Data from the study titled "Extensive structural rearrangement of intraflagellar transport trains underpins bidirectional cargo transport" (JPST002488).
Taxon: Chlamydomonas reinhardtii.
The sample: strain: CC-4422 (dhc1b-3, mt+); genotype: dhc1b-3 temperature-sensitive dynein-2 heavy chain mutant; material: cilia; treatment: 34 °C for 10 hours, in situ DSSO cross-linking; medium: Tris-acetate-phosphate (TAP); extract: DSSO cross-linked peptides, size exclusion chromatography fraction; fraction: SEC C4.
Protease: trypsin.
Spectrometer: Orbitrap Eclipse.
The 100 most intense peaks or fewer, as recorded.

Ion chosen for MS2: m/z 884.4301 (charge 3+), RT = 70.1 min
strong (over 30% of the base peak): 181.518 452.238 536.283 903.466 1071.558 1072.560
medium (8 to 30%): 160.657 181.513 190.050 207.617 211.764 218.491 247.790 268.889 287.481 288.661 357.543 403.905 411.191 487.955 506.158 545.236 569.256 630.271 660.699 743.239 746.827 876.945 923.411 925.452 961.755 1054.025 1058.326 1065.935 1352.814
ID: ALDGGMPGAEPGEGLDLPAPSPAFASAR 60%
Measured neutral mass: 2650.268 Da
Identified fragments: 903.47 (y9+), 452.24 (y9++), 1071.56 (y11+), 536.28 (y11++), 876.95 (y18++), 1054.03 (y22++), 545.24 (b6+), 569.26 (internal PGEGLD), 1072.56 (y11+ isotope)